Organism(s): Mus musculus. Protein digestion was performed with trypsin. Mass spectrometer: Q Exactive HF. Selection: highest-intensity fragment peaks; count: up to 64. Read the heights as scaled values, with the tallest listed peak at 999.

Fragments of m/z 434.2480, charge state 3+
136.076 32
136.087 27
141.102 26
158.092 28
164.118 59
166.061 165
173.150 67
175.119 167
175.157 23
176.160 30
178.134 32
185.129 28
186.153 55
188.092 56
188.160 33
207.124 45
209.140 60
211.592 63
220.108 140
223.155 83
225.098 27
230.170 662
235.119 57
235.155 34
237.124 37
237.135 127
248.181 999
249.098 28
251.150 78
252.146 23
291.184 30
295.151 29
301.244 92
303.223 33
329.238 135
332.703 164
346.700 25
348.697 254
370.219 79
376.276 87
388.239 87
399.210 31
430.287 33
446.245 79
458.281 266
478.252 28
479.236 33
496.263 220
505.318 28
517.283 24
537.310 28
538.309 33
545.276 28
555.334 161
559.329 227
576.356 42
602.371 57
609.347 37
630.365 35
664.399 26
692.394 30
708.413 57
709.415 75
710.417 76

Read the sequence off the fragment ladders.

The 3+ precursor ion, m/z 434.2480, has neutral mass 1299.722 Da.

The y ladder begins at 19.018 (water plus a proton) and is read from the C-terminus:
y1 175.119: +156.101 = R
y3 399.210: +224.091 = perhaps H + S (order unknown)
y4 496.263: +97.053 = P
y5 609.347: +113.084 = L/I
Between the last y ion and the whole peptide (MH+): 691.38 = a gap, left open

b ladder from the N-terminus, baseline proton = 1.007:
b1 329.238: +328.231 = V with the terminal +229.16
b2 458.281: +129.043 = E
b3 555.334: +97.053 = P
b4 692.394: +137.060 = H

Result: [TMT6plex]-VEPHLP[224.091 Da]R, incomplete where a mass is shown. Any L could be I.

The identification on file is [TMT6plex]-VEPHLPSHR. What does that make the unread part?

224.091 Da is SH, whose residues add up to 224.091.
Its calculated mass is 1299.725 Da, and the precursor gives 1299.722.

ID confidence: high, 99%
Interpreted peaks:
mz,ion
175.119,y1
399.210,y3
496.263,y4
609.347,y5
329.238,b1
458.281,b2
555.334,b3
692.394,b4
346.700,b4++
158.092,y1-NH3
295.151,y2-NH3
478.252,y4-H2O
479.236,y4-NH3
301.244,a1
430.287,a2
664.399,a4
230.170,whole tag